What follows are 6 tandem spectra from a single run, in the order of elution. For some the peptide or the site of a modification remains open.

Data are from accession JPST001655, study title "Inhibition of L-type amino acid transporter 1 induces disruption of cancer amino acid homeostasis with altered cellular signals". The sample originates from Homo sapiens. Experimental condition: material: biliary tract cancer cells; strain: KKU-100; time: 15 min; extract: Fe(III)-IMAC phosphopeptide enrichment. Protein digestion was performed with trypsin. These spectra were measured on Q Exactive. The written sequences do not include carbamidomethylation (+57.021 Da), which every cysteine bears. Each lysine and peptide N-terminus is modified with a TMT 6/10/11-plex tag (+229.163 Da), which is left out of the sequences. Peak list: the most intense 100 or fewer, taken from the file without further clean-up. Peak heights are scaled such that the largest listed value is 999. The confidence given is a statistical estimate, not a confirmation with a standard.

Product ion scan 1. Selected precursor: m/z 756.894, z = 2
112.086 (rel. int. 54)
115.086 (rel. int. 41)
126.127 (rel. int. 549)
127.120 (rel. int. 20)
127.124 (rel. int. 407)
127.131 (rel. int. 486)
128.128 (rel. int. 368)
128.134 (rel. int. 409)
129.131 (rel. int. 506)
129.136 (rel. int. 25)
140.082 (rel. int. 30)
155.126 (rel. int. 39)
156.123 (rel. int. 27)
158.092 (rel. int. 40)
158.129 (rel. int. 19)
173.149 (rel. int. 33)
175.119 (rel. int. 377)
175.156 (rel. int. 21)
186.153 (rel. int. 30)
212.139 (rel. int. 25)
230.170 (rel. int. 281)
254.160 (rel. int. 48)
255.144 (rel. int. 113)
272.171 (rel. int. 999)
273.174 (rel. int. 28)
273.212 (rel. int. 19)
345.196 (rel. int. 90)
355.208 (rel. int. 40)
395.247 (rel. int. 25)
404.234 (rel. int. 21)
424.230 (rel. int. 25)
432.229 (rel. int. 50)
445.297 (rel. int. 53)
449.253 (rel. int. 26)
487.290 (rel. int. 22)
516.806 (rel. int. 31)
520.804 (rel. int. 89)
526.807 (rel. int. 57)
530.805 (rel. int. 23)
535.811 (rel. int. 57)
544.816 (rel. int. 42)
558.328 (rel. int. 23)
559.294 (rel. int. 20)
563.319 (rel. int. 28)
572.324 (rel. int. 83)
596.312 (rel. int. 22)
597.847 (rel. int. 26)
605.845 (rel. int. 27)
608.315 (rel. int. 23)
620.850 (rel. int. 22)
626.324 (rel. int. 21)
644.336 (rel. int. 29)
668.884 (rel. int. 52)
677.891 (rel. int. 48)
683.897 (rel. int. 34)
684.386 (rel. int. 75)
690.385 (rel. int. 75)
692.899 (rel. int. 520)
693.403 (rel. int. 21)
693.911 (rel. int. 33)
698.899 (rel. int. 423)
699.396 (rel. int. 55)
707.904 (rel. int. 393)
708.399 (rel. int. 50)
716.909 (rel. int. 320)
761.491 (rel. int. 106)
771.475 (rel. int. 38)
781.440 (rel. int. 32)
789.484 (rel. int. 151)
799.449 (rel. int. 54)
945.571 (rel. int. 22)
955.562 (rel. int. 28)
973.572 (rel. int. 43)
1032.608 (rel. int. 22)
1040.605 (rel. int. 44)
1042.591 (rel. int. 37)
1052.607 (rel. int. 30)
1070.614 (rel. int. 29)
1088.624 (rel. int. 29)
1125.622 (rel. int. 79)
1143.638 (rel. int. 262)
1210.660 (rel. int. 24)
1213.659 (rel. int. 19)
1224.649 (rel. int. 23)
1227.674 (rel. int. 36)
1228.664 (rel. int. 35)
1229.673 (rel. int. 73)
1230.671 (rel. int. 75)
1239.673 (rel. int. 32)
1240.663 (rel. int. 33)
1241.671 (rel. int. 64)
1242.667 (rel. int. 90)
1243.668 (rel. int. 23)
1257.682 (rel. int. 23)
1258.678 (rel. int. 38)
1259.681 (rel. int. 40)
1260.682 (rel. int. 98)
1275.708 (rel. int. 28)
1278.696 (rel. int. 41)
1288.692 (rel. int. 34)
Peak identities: 175.119 y1+ +R | 272.171 y2+ +P | 345.196 b1+ +D | 432.229 b2+ +S | 789.484 b3+ +K | 973.572 b5+ +PS | 487.290 b5++ | 530.805 b6++ +S | 158.092 y1-NH3+ | 254.160 y2-H2O+ | 255.144 y2-NH3+ | 355.208 y3-H3PO4+ | 626.324 y6-H3PO4+ | 1070.614 y8-H3PO4+ | 535.811 y8-H3PO4++ | 771.475 b3-H2O+ | 955.562 b5-H2O+ | 1042.591 b6-H2O+ | 1143.638 b7-H3PO4+ | 572.324 b7-H3PO4++ | 620.850 b8-H3PO4++ | 404.234 a2+ | 761.491 a3+ | 945.571 a5+ | 707.904 p-H3PO4++ | 445.297 int. SK | 112.086 immonium R-NH3 | 230.170 tag ion | 126.127 reporter ion | 127.120 reporter ion | 127.124 reporter ion | 127.131 reporter ion | 128.128 reporter ion | 128.134 reporter ion | 129.131 reporter ion | 129.136 reporter ion | 273.174 y2+ isotope
Likeliest peptide: DSKPSST(ph)PR (prob. 0.99)
Molecular formula: C55[13C]8H108N15[15N]2O23P; Bonds covered: 7 of 8; Precursor neutral mass: 1511.773 Da; Order not shown by the fragments: P4-S5

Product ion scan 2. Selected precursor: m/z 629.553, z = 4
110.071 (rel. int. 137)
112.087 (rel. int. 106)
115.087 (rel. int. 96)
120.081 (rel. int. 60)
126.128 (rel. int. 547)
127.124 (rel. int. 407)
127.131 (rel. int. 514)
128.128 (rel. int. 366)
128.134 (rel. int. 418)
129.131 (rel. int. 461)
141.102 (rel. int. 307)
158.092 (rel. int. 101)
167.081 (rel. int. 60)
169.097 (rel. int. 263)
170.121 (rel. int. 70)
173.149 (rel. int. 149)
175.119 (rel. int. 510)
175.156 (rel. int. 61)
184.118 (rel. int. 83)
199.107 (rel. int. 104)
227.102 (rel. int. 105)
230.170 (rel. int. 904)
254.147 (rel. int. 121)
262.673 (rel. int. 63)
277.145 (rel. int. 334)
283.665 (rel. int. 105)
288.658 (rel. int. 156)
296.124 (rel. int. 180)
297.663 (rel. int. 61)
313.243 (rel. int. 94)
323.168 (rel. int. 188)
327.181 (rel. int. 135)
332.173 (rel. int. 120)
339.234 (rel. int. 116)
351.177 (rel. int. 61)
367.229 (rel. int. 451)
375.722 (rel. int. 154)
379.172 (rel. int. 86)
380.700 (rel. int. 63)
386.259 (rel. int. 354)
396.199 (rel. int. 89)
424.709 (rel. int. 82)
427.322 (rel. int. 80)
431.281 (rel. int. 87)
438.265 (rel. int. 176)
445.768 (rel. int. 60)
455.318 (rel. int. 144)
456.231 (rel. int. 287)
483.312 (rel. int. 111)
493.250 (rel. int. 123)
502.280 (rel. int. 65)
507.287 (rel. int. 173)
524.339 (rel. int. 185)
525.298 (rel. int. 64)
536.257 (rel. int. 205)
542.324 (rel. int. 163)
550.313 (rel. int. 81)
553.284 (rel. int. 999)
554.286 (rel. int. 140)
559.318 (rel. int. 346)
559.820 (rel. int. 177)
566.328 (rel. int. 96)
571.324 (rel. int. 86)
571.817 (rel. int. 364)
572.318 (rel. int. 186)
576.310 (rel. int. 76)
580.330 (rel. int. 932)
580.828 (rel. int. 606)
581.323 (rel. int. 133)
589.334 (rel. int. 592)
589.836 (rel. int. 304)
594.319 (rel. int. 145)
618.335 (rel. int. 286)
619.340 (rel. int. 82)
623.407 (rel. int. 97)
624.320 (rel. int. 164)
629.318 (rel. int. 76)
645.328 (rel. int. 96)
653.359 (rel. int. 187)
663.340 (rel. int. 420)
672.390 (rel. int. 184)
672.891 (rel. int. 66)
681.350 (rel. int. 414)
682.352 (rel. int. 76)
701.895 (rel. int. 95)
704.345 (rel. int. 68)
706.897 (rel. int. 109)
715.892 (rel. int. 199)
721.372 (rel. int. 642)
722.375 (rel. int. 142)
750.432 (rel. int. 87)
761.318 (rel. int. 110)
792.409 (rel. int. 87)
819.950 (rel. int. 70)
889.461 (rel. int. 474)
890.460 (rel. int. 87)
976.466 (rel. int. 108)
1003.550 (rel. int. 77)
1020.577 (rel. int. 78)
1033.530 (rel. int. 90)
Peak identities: 175.119 y1+ +R | 456.231 y4+ +GSH | 553.284 y5+ +P | 277.145 y5++ | 624.320 y6+ +A | 721.372 y7+ +P | 792.409 y8+ +A | 889.461 y9+ +P | 672.390 y11++ +PK | 367.229 b1+ +H | 184.118 b1++ | 438.265 b2+ +A | 158.092 y1-NH3+ | 536.257 y5-NH3+ | 704.345 y7-NH3+ | 706.897 y12-H3PO4++ | 819.950 y14-H3PO4++ | 507.287 b3-H3PO4+ | 254.147 b3-H3PO4++ | 594.319 b4-H3PO4+ | 297.663 b4-H3PO4++ | 681.350 b5-H3PO4+ | 761.318 b5-H2O+ | 339.234 a1+ | 323.168 int. PAPG | 379.172 int. PGSH | 623.407 int. PKPA | 110.071 immonium H | 112.087 immonium R-NH3 | 230.170 tag ion | 126.128 reporter ion | 127.124 reporter ion | 127.131 reporter ion | 128.128 reporter ion | 128.134 reporter ion | 129.131 reporter ion | 554.286 y5+ isotope | 672.891 y11++ isotope | 682.352 b5-H3PO4+ isotope | 722.375 y7+ isotope | 890.460 y9+ isotope
Likeliest peptide: HAS(ph)SSPES(ph)PKPAPAPGSHR (prob. 0.45); alternatively HASSS(ph)PES(ph)PKPAPAPGSHR (prob. 0.30); alternatively HASS(ph)SPES(ph)PKPAPAPGSHR (prob. 0.25)
Too few site-determining ions to place the modification firmly.
Precursor neutral mass: 2514.183 Da

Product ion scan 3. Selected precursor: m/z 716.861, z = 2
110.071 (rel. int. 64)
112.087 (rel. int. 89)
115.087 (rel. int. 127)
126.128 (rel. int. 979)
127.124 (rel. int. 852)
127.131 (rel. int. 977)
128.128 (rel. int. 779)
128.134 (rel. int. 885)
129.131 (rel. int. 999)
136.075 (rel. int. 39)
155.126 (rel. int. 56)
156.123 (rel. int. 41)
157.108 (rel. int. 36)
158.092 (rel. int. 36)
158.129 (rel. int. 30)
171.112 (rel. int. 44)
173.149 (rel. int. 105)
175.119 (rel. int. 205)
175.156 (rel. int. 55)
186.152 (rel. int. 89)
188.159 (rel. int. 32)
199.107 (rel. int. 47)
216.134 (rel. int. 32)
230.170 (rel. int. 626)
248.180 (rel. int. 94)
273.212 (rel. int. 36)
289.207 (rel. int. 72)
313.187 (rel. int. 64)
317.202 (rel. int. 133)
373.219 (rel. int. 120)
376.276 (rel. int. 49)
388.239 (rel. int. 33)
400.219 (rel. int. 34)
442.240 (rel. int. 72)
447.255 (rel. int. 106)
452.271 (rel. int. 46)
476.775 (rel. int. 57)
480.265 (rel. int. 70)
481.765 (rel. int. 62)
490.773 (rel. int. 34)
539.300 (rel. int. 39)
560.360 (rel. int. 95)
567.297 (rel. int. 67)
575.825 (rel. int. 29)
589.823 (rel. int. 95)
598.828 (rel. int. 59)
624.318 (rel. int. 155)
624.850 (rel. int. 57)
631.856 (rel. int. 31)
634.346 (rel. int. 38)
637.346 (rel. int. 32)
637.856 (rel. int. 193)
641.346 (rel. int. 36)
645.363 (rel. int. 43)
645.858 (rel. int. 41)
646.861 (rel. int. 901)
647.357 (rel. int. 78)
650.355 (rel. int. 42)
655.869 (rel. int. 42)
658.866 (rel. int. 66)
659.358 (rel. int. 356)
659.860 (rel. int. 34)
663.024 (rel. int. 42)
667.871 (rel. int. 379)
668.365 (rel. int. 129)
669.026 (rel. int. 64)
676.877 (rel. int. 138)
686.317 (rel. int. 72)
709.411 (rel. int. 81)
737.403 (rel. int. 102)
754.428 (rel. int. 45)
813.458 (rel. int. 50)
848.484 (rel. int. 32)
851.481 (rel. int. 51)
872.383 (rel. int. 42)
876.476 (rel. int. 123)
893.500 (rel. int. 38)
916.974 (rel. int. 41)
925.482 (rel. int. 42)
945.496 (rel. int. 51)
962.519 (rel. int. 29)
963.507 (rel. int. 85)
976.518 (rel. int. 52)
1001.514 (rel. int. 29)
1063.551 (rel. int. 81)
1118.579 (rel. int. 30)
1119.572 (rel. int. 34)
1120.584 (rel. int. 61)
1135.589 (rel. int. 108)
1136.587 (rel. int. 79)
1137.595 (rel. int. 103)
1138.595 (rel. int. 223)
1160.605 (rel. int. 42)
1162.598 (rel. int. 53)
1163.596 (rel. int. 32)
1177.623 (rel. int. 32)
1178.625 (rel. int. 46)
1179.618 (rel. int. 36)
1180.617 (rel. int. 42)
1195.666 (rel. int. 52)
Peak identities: 175.119 y1+ +R | 373.219 y3+ +PT | 317.202 b1+ +S | 480.265 b2+ +Y | 567.297 b3+ +S | 624.318 b4+ +G | 737.403 b5+ +L | 893.500 b6+ +R | 447.255 b6++ | 157.108 y1-H2O+ | 158.092 y1-NH3+ | 442.240 y4-H3PO4+ | 876.476 b6-NH3+ | 962.519 b7-H3PO4+ | 481.765 b7-H3PO4++ | 289.207 a1+ | 452.271 a2+ | 539.300 a3+ | 709.411 a5+ | 667.871 p-H3PO4++ | 112.087 immonium R-NH3 | 136.075 immonium Y | 230.170 tag ion | 126.128 reporter ion | 127.124 reporter ion | 127.131 reporter ion | 128.128 reporter ion | 128.134 reporter ion | 129.131 reporter ion
Likeliest peptide: SYSGLRS(ph)PTR (prob. 0.95)
Molecular formula: C55[13C]4H99N17[15N]O21P; Bonds covered: 8 of 9; Precursor neutral mass: 1431.707 Da; Order not shown by the fragments: P8-T9

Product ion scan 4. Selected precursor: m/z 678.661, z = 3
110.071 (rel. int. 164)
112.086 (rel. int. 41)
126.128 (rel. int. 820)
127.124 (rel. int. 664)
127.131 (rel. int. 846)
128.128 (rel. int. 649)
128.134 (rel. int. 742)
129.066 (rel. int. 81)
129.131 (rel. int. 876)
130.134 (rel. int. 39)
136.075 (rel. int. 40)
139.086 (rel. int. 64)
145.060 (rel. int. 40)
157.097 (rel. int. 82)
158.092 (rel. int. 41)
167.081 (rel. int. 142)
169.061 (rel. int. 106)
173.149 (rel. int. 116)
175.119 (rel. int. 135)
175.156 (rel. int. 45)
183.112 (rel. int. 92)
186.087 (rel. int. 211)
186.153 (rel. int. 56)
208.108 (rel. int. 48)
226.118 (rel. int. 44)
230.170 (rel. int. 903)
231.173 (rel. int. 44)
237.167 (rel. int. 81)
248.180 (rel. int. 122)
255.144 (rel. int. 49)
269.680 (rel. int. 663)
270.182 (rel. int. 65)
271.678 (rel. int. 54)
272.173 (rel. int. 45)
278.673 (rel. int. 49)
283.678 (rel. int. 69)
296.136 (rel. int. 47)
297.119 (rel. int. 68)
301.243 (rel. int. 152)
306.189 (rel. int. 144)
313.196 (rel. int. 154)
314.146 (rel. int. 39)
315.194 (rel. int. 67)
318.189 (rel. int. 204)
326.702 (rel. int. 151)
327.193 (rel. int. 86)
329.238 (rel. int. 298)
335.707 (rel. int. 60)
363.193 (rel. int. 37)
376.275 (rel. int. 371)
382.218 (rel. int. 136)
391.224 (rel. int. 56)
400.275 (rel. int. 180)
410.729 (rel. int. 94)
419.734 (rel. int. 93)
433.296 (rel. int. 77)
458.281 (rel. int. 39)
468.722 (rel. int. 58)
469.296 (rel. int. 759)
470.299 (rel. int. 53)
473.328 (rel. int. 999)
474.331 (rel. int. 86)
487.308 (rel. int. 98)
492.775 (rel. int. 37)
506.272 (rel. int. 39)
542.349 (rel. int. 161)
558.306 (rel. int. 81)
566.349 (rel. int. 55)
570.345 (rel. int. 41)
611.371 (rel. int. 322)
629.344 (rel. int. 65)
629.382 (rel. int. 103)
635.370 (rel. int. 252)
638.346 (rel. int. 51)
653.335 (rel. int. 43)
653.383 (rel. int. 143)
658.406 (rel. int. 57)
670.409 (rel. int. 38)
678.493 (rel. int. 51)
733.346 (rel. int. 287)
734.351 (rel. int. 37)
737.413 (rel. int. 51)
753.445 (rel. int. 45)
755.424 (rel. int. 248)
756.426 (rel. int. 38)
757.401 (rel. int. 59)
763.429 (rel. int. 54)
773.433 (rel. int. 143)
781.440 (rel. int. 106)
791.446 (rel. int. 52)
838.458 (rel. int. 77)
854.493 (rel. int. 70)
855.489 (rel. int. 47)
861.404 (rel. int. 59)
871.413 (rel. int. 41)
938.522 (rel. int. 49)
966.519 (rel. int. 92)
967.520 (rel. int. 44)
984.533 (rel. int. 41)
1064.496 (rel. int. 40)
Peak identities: 376.275 y1+ +K | 473.328 y2+ +P | 237.167 y2++ | 871.413 y6+ | 329.238 b1+ +V | 400.275 b2+ +A | 1064.496 b8+ | 542.349 y3-H3PO4+ | 271.678 y3-H3PO4++ | 629.382 y4-H3PO4+ | 315.194 y4-H3PO4++ | 773.433 y6-H3PO4+ | 469.296 b3-H3PO4+ | 566.349 b4-H3PO4+ | 653.383 b5-H3PO4+ | 733.346 b5-H2O+ | 781.440 b6-H3PO4+ | 861.404 b6-H2O+ | 838.458 b7-H3PO4+ | 966.519 b8-H3PO4+ | 301.243 a1+ | 314.146 int. QGQ | 230.170 tag ion | 126.128 reporter ion | 127.124 reporter ion | 127.131 reporter ion | 128.128 reporter ion | 128.134 reporter ion | 129.131 reporter ion | 130.134 reporter ion | 231.173 tag ion isotope | 470.299 b3-H3PO4+ isotope | 474.331 y2+ isotope | 734.351 b5-H2O+ isotope | 967.520 b8-H3PO4+ isotope
Likeliest peptide: VAS(ph)PSQGQVGSSS(ph)PK (prob. 0.95)
Molecular formula: C74[13C]8H140N20[15N]2O33P2; Bonds covered: 6 of 14; Precursor neutral mass: 2032.961 Da; Order not shown by the fragments: S3-Q8, G10-S13

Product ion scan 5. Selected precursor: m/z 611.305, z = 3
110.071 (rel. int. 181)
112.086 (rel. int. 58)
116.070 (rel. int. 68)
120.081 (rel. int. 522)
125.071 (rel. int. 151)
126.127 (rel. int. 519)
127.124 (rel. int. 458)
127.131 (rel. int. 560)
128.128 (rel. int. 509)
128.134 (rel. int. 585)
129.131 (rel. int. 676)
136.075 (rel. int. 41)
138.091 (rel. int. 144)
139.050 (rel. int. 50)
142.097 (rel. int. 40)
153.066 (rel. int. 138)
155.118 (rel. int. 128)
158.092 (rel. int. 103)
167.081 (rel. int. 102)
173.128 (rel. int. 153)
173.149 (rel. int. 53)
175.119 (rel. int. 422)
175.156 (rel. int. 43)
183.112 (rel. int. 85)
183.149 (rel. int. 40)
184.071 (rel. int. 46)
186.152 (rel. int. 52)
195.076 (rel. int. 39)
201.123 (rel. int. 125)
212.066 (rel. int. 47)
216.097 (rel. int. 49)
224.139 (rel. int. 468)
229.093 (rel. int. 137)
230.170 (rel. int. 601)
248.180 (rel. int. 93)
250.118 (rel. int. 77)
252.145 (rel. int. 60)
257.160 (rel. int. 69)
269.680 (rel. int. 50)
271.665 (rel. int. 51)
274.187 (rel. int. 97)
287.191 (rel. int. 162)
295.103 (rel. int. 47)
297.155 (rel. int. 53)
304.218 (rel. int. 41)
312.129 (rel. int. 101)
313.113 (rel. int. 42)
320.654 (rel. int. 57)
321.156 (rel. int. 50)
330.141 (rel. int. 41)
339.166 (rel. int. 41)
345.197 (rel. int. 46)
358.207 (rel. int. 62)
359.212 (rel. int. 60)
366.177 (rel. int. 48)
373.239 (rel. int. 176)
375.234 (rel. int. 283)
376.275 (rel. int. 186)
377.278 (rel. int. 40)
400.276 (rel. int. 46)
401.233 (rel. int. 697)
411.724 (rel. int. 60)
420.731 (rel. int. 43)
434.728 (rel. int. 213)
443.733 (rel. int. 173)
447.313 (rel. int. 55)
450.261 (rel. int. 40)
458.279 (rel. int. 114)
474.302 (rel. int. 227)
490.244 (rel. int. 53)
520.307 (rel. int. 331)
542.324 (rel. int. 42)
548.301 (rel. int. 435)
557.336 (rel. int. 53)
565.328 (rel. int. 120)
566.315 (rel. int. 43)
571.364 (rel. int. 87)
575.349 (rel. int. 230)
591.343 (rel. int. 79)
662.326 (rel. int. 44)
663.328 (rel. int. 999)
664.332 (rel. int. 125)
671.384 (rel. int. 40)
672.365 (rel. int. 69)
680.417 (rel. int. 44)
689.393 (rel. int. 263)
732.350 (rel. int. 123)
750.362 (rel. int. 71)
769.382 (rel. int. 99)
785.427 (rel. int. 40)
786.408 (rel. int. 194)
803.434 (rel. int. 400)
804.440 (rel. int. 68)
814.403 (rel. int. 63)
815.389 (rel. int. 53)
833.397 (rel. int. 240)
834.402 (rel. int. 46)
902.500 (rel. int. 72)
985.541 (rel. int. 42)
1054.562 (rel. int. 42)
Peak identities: 175.119 y1+ +R | 274.187 y2+ +V | 375.234 y3+ +T | 474.302 y4+ +V | 575.349 y5+ +T | 689.393 y6+ +N | 345.197 y6++ | 803.434 y7+ +N | 902.500 y8+ +V | 287.191 b1+ +G | 401.233 b2+ +N | 548.301 b3+ +F | 158.092 y1-NH3+ | 257.160 y2-NH3+ | 358.207 y3-NH3+ | 557.336 y5-H2O+ | 671.384 y6-H2O+ | 672.365 y6-NH3+ | 785.427 y7-H2O+ | 786.408 y7-NH3+ | 985.541 y9-H3PO4+ | 732.350 b5-NH3+ | 373.239 a2+ | 520.307 a3+ | 173.128 int. TV-CO | 183.112 int. TV-H2O | 201.123 int. TV | 216.097 int. NT | 229.093 int. NN | 312.129 int. NNT-H2O | 330.141 int. NNT | 112.086 immonium R-NH3 | 120.081 immonium F | 230.170 tag ion | 126.127 reporter ion | 127.124 reporter ion | 127.131 reporter ion | 128.128 reporter ion | 128.134 reporter ion | 129.131 reporter ion | 804.440 y7+ isotope
Likeliest peptide: GNFNST(ph)VNNTVTVR (prob. 0.60); alternatively GNFNS(ph)TVNNTVTVR (prob. 0.30)
Too few site-determining ions to place the modification firmly.
Precursor neutral mass: 1830.893 Da

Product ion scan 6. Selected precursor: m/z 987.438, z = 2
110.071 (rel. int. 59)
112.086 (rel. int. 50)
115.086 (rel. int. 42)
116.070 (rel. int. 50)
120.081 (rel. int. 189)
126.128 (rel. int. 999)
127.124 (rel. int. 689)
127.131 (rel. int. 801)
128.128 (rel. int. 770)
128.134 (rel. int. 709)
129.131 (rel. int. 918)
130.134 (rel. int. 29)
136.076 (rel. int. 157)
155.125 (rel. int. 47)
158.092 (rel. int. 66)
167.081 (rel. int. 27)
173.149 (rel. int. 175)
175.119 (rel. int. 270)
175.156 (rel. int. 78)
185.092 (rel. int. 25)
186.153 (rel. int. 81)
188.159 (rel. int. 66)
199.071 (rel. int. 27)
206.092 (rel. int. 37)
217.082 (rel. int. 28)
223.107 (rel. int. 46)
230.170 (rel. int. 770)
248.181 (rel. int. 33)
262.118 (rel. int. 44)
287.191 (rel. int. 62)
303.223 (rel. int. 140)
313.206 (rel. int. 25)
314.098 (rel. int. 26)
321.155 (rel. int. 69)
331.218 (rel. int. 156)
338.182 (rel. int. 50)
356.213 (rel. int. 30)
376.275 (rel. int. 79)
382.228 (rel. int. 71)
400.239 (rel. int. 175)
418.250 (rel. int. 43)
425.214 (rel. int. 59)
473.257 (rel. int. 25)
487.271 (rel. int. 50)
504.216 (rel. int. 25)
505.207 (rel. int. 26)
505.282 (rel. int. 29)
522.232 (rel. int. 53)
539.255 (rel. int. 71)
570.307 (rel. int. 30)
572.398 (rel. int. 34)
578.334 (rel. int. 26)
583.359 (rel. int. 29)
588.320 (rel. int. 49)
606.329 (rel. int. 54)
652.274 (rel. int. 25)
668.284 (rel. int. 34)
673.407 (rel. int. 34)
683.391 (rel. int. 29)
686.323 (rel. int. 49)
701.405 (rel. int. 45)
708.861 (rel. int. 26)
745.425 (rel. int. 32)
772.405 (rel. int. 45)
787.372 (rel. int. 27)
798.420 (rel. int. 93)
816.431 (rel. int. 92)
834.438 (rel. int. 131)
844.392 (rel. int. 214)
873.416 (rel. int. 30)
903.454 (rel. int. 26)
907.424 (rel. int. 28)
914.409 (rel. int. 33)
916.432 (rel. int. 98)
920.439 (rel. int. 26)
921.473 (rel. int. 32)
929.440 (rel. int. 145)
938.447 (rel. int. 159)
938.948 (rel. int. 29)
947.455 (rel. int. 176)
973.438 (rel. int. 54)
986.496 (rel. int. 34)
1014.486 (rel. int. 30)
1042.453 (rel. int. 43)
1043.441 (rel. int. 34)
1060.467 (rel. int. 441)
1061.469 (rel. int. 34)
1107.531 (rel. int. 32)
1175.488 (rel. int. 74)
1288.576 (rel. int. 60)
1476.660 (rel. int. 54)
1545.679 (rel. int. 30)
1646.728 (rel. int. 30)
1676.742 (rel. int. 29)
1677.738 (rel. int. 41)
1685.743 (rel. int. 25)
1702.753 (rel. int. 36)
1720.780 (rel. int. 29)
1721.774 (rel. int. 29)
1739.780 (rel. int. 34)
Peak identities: 175.119 y1+ +R | 338.182 y2+ +Y | 425.214 y3+ +S | 539.255 y4+ +N | 686.323 y5+ +F | 787.372 y6+ +T | 844.392 y7+ +G | 973.438 y8+ +E | 1060.467 y9+ +S | 1175.488 y10+ +D | 1288.576 y11+ +L | 1476.660 y13+ +ST | 331.218 b1+ +T | 914.409 b6+ | 158.092 y1-NH3+ | 321.155 y2-NH3+ | 522.232 y4-NH3+ | 1042.453 y9-H2O+ | 1043.441 y9-NH3+ | 1545.679 y14-H3PO4+ | 400.239 b2-H3PO4+ | 487.271 b3-H3PO4+ | 588.320 b4-H3PO4+ | 668.284 b4-H2O+ | 701.405 b5-H3PO4+ | 816.431 b6-H3PO4+ | 903.454 b7-H3PO4+ | 303.223 a1+ | 938.447 p-H3PO4++ | 199.071 int. SE-H2O | 217.082 int. SE | 262.118 int. FN | 112.086 immonium R-NH3 | 120.081 immonium F | 136.076 immonium Y | 230.170 tag ion | 126.128 reporter ion | 127.124 reporter ion | 127.131 reporter ion | 128.128 reporter ion | 128.134 reporter ion | 129.131 reporter ion | 130.134 reporter ion | 938.948 p-H3PO4++ isotope | 1061.469 y9+ isotope
Likeliest peptide: TS(ph)STLDSEGTFNSYR (prob. 0.45); alternatively TSS(ph)TLDSEGTFNSYR (prob. 0.25); alternatively TSST(ph)LDSEGTFNSYR (prob. 0.25)
Too few site-determining ions to place the modification firmly.
Precursor neutral mass: 1972.861 Da